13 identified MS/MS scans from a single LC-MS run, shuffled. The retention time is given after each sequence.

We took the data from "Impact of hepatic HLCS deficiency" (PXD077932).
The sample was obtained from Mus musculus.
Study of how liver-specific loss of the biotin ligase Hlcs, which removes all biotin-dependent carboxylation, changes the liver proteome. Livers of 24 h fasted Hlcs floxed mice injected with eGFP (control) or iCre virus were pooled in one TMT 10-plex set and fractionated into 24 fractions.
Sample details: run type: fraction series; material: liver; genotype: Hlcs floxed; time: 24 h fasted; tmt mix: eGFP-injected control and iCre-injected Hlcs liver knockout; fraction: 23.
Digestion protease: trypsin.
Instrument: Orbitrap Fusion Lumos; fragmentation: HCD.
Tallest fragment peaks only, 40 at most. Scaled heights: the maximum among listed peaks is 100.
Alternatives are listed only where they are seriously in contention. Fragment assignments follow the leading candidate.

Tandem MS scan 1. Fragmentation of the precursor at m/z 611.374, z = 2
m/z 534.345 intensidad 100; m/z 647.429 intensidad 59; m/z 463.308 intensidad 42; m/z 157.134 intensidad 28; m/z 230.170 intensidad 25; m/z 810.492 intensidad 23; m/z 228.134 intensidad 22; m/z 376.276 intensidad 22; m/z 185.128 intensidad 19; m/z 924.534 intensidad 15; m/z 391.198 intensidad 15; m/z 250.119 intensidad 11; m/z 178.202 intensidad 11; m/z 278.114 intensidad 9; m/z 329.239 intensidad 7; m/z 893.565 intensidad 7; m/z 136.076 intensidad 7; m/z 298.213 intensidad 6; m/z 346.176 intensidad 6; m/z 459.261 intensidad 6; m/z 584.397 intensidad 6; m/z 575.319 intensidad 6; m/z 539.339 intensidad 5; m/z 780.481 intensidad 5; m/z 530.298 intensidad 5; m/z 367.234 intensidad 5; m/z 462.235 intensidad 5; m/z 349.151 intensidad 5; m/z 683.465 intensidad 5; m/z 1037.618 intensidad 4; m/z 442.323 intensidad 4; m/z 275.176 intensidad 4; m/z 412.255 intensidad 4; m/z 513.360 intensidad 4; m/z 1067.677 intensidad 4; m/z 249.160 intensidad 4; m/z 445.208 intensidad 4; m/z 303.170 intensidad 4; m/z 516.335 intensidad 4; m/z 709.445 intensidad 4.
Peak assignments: 136.076 = imm. Y, 157.134 = a2, 185.128 = b2, 228.134 = int(LN), 230.170 = whole tag, 250.119 = int(NY-CO), 278.114 = int(NY), 298.213 = b3, 376.276 = y1, 391.198 = int(LNY), 412.255 = b4, 462.235 = int(NYIA), 463.308 = y2, 516.335 = y3-H2O, 534.345 = y3, 575.319 = b5, 647.429 = y4, 810.492 = y5, 924.534 = y6, 1037.618 = y7
Candidates, best first:
1) AILNYIASK(tmt) | confident
Elution time: 58.1 minutes

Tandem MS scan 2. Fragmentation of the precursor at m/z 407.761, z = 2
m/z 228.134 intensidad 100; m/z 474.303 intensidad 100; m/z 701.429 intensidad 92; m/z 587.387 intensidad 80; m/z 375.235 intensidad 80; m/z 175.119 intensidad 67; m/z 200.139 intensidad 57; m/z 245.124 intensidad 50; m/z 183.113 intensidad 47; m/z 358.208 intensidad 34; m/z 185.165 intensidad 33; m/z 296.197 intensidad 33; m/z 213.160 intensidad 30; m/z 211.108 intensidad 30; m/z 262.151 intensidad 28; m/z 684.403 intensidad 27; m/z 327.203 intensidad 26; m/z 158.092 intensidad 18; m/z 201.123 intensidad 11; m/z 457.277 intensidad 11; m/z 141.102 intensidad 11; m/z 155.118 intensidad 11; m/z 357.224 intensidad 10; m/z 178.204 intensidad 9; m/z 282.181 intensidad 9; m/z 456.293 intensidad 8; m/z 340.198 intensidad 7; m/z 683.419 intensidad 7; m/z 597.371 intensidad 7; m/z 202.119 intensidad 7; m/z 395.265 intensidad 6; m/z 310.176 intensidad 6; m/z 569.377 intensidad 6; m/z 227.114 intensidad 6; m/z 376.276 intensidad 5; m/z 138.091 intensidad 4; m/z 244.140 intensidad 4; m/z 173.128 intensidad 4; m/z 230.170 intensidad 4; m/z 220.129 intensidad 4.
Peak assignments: 158.092 = y1-NH3, 173.128 = int(LS-CO), 175.119 = y1, 183.113 = int(LS-H2O), 185.165 = int(IV-CO), 200.139 = a2, 201.123 = int(LS), 211.108 = b2-NH3, 213.160 = int(IV), 228.134 = b2, 244.140 = y2-H2O, 245.124 = y2-NH3, 262.151 = y2, 327.203 = int(NIV), 357.224 = y3-H2O, 358.208 = y3-NH3, 375.235 = y3, 456.293 = y4-H2O, 457.277 = y4-NH3, 474.303 = y4, 569.377 = y5-H2O, 587.387 = y5, 683.419 = y6-H2O, 684.403 = y6-NH3, 701.429 = y6
Candidates, best first:
1) INIVLSR | fairly confident
Elution time: 41.1 minutes

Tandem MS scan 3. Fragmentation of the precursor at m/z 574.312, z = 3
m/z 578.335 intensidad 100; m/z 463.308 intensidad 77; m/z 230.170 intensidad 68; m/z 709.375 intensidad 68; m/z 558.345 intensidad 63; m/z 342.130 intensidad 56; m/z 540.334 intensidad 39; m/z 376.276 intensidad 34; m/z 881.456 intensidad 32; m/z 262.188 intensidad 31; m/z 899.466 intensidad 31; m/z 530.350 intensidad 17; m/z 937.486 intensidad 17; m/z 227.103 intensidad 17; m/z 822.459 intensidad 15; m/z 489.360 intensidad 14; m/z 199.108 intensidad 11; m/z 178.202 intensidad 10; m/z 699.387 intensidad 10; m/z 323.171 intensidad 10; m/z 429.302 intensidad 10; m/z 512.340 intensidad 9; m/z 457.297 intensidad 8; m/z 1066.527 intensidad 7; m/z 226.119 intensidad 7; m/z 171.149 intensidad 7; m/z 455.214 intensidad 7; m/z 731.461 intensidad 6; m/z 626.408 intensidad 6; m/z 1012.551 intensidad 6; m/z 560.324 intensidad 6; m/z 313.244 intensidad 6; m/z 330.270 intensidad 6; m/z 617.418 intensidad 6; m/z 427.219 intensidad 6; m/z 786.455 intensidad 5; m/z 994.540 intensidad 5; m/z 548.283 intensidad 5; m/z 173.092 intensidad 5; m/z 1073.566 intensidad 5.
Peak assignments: 173.092 = a2, 230.170 = whole tag, 342.130 = int(PDE), 376.276 = y1, 429.302 = int(AK(tmt)), 455.214 = int(PDEL), 463.308 = y2, 530.350 = a3, 540.334 = b3-H2O, 558.345 = b3, 560.324 = y3-H2O, 578.335 = y3, 699.387 = int(K(tmt)PDE), 709.375 = y4, 822.459 = y5, 881.456 = b6-H2O, 899.466 = b6, 994.540 = b7-H2O, 1012.551 = b7, 1066.527 = y7
Candidates, best first:
1) EAK(tmt)PDELMDSK(tmt) | confident
Elution time: 46.1 minutes

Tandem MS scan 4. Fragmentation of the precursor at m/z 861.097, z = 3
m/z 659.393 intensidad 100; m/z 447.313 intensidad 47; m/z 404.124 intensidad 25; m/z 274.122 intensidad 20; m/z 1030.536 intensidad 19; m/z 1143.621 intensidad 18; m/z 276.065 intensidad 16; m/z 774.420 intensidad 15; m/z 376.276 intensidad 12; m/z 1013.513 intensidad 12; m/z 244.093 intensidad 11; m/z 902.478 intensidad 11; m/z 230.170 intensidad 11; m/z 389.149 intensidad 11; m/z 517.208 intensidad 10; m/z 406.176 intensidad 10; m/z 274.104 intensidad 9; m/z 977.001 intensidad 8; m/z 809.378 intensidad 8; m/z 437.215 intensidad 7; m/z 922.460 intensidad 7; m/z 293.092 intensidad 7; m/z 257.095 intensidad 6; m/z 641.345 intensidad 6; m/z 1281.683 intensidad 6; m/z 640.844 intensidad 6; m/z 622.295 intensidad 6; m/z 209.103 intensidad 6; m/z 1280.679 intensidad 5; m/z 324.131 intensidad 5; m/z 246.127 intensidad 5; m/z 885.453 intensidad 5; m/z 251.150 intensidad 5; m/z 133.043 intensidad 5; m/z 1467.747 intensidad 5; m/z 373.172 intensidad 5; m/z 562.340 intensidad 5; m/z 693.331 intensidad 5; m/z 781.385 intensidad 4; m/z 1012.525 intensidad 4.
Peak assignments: 133.043 = imm. C(cam), 209.103 = int(AH), 230.170 = whole tag, 244.093 = int(DQ), 246.127 = a2, 251.150 = int(HL), 274.104 = int(SDA), 274.122 = b2, 276.065 = int(C(cam)D), 324.131 = int(DAH), 373.172 = int(SDAV), 376.276 = y1, 389.149 = b3, 404.124 = int(C(cam)DQ), 437.215 = int(LDAH), 447.313 = y2, 517.208 = b4, 562.340 = y3, 640.844 = y9++, 641.345 = y9++ isotope, 659.393 = y4, 774.420 = y5, 885.453 = y6-NH3, 902.478 = y6, 1012.525 = y7-H2O, 1013.513 = y7-NH3, 1030.536 = y7, 1143.621 = y8, 1280.679 = y9, 1281.683 = y9 isotope
Candidates, best first:
1) IC(cam)DQISDAVLDAHLQQDPDAK(tmt) | confident
Elution time: 58.1 minutes

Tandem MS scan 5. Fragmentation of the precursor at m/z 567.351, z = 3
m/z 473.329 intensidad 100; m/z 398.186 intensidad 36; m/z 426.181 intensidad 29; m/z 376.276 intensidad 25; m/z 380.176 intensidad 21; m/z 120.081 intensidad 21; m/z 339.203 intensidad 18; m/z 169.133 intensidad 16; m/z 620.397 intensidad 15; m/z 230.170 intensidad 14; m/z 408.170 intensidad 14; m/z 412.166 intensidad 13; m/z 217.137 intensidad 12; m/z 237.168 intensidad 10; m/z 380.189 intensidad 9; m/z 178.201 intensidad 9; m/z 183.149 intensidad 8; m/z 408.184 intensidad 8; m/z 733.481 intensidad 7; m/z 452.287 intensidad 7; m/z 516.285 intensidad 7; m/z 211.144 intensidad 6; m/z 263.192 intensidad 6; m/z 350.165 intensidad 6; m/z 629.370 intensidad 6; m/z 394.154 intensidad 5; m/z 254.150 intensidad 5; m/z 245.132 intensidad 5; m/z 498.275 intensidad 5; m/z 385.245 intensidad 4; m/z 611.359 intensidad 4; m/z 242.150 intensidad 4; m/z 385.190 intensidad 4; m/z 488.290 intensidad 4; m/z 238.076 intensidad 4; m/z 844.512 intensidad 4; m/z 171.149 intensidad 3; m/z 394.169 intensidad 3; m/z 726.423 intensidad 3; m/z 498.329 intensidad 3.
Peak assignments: 120.081 = imm. F, 183.149 = int(LP-CO), 211.144 = int(LP), 217.137 = a2, 230.170 = whole tag, 237.168 = y2++, 242.150 = int(IQ), 245.132 = b2, 339.203 = int(PIQ), 376.276 = y1, 385.190 = b4-H2O, 385.245 = int(ASLL), 452.287 = int(LPIQ), 473.329 = y2, 488.290 = a5, 498.275 = b5-H2O, 516.285 = b5, 611.359 = b6-H2O, 620.397 = y3, 629.370 = b6, 726.423 = b7, 733.481 = y4, 844.512 = y5-NH3
Candidates, best first:
1) LMASLLPIQLFPK(tmt) | confident
Elution time: 78.3 minutes

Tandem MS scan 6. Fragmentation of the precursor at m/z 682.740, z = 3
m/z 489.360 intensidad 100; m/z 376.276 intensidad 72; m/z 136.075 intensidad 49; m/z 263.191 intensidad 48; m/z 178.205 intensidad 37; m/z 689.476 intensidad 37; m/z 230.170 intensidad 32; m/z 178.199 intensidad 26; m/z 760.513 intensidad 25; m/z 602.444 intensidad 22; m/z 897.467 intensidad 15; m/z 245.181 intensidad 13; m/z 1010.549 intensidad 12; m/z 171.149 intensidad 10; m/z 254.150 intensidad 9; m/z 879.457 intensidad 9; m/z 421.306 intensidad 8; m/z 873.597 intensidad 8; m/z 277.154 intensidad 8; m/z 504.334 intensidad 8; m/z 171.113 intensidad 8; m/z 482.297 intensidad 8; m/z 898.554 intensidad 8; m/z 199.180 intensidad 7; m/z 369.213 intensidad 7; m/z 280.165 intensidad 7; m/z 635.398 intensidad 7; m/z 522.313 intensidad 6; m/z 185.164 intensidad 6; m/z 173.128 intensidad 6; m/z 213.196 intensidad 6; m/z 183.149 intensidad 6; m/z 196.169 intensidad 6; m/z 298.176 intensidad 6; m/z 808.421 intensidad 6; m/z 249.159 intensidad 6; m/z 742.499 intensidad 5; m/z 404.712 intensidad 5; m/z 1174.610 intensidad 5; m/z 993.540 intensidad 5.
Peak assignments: 136.075 = imm. Y, 171.113 = b2, 230.170 = whole tag, 245.181 = y2++, 249.159 = int(LY-CO), 277.154 = int(LY), 280.165 = int(PLS-H2O), 298.176 = int(PLS), 369.213 = int(PLSA), 376.276 = y1, 482.297 = int(PLSAL), 489.360 = y2, 602.444 = y3, 689.476 = y4, 742.499 = y5-H2O, 760.513 = y5, 808.421 = b8-H2O, 873.597 = y6, 879.457 = b9-H2O, 897.467 = b9, 1010.549 = b10
Candidates, best first:
1) VAEQTPLSALYLASLIK(tmt) | confident
Elution time: 78.0 minutes

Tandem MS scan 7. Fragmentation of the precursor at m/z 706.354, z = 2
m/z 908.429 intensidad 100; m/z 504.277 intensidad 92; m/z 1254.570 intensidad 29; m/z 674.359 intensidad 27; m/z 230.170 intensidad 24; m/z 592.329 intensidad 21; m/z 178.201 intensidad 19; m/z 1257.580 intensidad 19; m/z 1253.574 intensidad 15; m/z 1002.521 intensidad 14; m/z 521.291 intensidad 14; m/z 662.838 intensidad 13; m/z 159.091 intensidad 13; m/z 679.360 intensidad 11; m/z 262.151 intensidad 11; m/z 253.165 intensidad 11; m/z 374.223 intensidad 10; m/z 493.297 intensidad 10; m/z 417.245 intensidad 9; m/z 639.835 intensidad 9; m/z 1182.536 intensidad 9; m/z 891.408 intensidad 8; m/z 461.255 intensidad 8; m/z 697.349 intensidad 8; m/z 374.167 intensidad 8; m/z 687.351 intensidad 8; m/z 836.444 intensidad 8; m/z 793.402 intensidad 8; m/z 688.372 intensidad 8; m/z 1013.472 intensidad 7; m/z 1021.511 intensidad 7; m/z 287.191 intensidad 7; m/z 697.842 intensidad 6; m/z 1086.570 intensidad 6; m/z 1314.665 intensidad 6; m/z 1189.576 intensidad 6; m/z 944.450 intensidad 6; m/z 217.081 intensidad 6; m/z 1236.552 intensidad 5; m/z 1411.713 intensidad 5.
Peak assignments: 217.081 = y2-H2O, 230.170 = whole tag, 287.191 = b1, 374.167 = y3-NH3, 374.223 = b2, 493.297 = a3, 504.277 = y4, 521.291 = b3, 592.329 = b4, 679.360 = b5, 697.349 = precursor-H2O++, 697.842 = precursor-NH3++, 793.402 = b6, 891.408 = y8, 908.429 = b7, 1021.511 = b8
Candidates, best first:
1) (tmt)-GSFASNDIRES | confident
Elution time: 37.3 minutes

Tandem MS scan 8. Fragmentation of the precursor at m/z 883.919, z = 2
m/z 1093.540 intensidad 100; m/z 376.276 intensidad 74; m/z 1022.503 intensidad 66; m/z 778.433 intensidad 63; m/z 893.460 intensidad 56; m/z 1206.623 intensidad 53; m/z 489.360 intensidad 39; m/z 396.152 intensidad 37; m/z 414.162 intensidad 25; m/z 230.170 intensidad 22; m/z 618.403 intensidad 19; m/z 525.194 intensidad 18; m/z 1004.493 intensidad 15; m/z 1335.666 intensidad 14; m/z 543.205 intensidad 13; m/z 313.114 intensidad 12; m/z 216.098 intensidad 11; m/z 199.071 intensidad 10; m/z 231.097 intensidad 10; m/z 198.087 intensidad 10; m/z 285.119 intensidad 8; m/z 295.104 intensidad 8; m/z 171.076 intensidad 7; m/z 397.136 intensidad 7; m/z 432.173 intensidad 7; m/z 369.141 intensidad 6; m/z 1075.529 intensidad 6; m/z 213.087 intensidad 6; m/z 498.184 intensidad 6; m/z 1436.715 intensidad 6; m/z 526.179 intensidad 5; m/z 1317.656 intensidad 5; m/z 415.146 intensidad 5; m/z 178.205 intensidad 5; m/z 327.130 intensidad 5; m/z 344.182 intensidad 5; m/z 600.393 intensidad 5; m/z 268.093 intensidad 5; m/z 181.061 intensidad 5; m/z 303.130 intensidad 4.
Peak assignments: 198.087 = int(NT-H2O), 199.071 = b2-H2O, 213.087 = int(TE-H2O), 216.098 = int(NT), 230.170 = whole tag, 231.097 = int(TE), 303.130 = a3, 313.114 = b3-H2O, 344.182 = int(TEL), 376.276 = y1, 414.162 = b4-H2O, 415.146 = b4-NH3, 432.173 = b4, 489.360 = y2, 543.205 = b5-H2O, 600.393 = y3-H2O, 618.403 = y3, 778.433 = y4, 893.460 = y5, 1004.493 = y6-H2O, 1022.503 = y6, 1075.529 = y7-H2O, 1093.540 = y7, 1206.623 = y8, 1317.656 = y9-H2O, 1335.666 = y9, 1436.715 = y10
Candidates, best first:
1) ESNTELAEDC(cam)EIK(tmt) | confident
Elution time: 40.9 minutes

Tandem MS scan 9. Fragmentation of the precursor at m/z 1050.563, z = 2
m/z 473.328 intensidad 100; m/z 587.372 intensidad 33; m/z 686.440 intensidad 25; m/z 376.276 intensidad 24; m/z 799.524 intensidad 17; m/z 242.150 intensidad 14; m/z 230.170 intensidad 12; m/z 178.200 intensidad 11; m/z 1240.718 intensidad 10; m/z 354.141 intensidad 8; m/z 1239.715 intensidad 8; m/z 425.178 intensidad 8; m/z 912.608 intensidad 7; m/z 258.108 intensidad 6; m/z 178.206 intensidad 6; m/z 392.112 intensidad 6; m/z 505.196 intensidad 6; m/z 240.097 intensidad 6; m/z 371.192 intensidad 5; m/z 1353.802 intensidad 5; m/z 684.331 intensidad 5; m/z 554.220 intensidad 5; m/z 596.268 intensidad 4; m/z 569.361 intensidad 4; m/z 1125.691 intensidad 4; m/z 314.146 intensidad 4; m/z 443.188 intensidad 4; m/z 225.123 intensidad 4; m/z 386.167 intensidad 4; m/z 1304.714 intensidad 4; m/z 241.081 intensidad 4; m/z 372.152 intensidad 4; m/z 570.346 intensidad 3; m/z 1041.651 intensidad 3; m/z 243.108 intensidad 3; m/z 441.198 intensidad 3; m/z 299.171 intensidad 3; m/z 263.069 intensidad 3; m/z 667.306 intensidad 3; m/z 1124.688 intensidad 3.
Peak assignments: 225.123 = b2-NH3, 230.170 = whole tag, 240.097 = int(QE-H2O), 242.150 = b2, 243.108 = int(QN), 258.108 = int(QE), 263.069 = int(DM(ox)), 299.171 = int(NAI), 314.146 = int(QNA), 354.141 = int(EQN-H2O), 371.192 = b3, 372.152 = int(EQN), 376.276 = y1, 386.167 = int(QEQ), 392.112 = int(DM(ox)E), 443.188 = int(EQNA), 473.328 = y2, 505.196 = int(IDM(ox)E), 569.361 = y3-H2O, 570.346 = y3-NH3, 587.372 = y3, 596.268 = b5-NH3, 667.306 = b6-NH3, 684.331 = b6, 686.440 = y4, 799.524 = y5, 912.608 = y6, 1041.651 = y7, 1124.688 = y8-CH4SO, 1239.715 = y9-CH4SO, 1240.718 = y9-CH4SO isotope
Candidates, best first:
1) LQEQNAIDM(ox)EIIVNPK(tmt) | confident
Elution time: 56.8 minutes

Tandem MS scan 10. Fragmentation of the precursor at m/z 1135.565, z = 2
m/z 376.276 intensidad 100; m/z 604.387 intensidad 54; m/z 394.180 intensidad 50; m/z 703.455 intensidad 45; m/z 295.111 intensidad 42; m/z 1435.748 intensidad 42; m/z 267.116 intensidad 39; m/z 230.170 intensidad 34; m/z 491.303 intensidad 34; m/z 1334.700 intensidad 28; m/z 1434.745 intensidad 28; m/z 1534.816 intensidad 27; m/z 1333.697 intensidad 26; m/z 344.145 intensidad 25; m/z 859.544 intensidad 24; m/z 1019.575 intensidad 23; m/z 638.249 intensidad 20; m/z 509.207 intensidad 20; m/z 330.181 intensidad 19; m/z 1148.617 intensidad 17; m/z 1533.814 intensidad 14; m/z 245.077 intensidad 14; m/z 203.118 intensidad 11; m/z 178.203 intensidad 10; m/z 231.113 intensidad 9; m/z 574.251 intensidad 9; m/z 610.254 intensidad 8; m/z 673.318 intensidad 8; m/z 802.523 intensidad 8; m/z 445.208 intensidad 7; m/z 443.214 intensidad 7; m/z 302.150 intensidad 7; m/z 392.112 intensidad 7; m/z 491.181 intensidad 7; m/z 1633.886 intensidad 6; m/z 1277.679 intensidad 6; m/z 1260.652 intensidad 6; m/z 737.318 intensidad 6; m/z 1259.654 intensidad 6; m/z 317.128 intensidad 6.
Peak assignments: 230.170 = whole tag, 231.113 = b2-CH4SO, 245.077 = int(DE), 267.116 = a2, 295.111 = b2, 317.128 = int(C(cam)GV), 330.181 = b3-CH4SO, 344.145 = int(VDE), 376.276 = y1, 394.180 = b3, 443.214 = int(VDEV), 445.208 = b4-CH4SO, 491.303 = y2, 509.207 = b4, 574.251 = b5-CH4SO, 604.387 = y3, 610.254 = a5, 638.249 = b5, 673.318 = b6-CH4SO, 703.455 = y4, 737.318 = b6, 802.523 = y5, 859.544 = y6, 1019.575 = y7, 1148.617 = y8, 1259.654 = y9-NH3, 1260.652 = y9-NH3 isotope, 1333.697 = y10, 1334.700 = y10 isotope, 1434.745 = y11, 1435.748 = y11 isotope, 1533.814 = y12
Candidates, best first:
1) M(ox)FVDEVVTGQEC(cam)GVVLDK(tmt) | confident
Elution time: 61.6 minutes

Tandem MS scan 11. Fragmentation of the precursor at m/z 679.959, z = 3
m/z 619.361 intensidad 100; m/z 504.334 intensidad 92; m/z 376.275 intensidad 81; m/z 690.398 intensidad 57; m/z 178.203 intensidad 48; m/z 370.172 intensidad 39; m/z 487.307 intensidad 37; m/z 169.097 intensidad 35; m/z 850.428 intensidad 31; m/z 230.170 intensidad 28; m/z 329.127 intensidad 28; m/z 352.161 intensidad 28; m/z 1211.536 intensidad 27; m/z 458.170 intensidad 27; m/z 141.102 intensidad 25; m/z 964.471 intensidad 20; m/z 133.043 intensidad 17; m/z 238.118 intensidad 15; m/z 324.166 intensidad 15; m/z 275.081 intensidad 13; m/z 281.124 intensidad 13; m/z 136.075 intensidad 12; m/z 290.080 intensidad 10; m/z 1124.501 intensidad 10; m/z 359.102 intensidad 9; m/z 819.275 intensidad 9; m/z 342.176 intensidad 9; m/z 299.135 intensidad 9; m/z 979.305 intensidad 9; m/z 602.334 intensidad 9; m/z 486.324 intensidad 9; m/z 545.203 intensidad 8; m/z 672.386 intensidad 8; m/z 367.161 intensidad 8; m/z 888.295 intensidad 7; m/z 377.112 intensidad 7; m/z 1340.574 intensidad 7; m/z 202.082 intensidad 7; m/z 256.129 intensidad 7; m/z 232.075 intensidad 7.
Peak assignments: 133.043 = imm. C(cam), 141.102 = int(PA-CO), 169.097 = int(PA), 202.082 = b3, 230.170 = whole tag, 232.075 = int(AC(cam)), 238.118 = int(SPA-H2O), 256.129 = int(SPA), 275.081 = int(C(cam)N), 281.124 = b4-H2O, 290.080 = int(C(cam)E), 299.135 = b4, 329.127 = int(PAC(cam)), 342.176 = a5, 352.161 = b5-H2O, 359.102 = int(C(cam)ES-H2O), 370.172 = b5, 376.275 = y1, 377.112 = int(C(cam)ES), 458.170 = int(PAC(cam)E), 486.324 = y2-H2O, 487.307 = y2-NH3, 504.334 = y2, 545.203 = int(PAC(cam)ES), 602.334 = y3-NH3, 619.361 = y3, 672.386 = y4-H2O, 690.398 = y4, 850.428 = y5, 964.471 = y6, 1124.501 = y7, 1211.536 = y8, 1340.574 = y9
Candidates, best first:
1) GGSPAPAC(cam)ESC(cam)NC(cam)ADQK(tmt) | confident
Elution time: 22.8 minutes

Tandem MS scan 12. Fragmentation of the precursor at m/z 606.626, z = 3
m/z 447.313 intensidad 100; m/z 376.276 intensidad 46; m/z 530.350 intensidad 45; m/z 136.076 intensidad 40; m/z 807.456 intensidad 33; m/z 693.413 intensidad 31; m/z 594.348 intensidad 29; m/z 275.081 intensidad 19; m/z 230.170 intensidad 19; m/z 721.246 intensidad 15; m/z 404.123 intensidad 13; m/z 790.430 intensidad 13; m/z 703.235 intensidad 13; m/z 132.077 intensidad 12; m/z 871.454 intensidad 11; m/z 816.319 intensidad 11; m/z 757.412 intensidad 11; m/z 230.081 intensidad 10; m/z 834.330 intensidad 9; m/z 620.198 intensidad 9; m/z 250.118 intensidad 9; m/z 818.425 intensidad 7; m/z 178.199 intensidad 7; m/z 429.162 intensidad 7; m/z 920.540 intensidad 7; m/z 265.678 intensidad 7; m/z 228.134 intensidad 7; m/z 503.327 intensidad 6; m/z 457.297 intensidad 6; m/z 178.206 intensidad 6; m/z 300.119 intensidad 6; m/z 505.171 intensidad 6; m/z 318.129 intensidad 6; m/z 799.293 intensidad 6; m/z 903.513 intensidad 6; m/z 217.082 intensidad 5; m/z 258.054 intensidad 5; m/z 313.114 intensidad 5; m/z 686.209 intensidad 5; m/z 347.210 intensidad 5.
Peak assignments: 136.076 = imm. Y, 217.082 = int(TD), 228.134 = int(IN), 230.170 = whole tag, 258.054 = b2-NH3, 275.081 = b2, 300.119 = int(TDT-H2O), 318.129 = int(TDT), 376.276 = y1, 404.123 = b3, 447.313 = y2, 505.171 = b4, 530.350 = y3-CH4SO, 594.348 = y3, 620.198 = b5, 693.413 = y4-CH4SO, 703.235 = b6-H2O, 721.246 = b6, 757.412 = y4, 807.456 = y5-CH4SO, 816.319 = b7-H2O, 834.330 = b7, 871.454 = y5, 920.540 = y6-CH4SO
Candidates, best first:
1) NC(cam)ETDTLINYM(ox)AK(tmt) | confident
Elution time: 52.1 minutes

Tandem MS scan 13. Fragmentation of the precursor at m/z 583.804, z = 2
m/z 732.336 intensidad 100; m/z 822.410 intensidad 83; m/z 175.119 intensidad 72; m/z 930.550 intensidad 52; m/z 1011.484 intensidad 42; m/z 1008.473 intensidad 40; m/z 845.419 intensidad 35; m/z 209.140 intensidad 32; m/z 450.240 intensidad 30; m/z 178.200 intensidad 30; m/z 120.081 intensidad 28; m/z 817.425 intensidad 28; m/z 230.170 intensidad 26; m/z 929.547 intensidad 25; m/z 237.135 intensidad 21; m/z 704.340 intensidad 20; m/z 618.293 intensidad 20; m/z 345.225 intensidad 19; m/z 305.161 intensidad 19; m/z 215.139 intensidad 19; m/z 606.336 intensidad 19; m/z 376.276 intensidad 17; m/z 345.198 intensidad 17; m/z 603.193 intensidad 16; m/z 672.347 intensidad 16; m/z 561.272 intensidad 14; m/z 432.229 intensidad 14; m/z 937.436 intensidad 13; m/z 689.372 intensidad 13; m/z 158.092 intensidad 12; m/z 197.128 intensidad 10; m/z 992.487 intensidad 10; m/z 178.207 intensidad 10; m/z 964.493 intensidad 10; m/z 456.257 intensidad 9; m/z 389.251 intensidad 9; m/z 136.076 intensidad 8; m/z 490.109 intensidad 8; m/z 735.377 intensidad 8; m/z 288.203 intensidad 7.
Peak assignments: 120.081 = imm. F, 158.092 = y1-NH3, 175.119 = y1, 230.170 = whole tag, 305.161 = y2-NH3, 345.198 = b1, 432.229 = b2, 561.272 = b3, 606.336 = y5, 618.293 = b4, 704.340 = a5, 732.336 = b5, 735.377 = y6, 817.425 = a6, 822.410 = y7, 845.419 = b6, 964.493 = a7, 992.487 = b7
Candidates, best first:
1) (tmt)-DSQ(deam)GNLFR | confident
Elution time: 44.2 minutes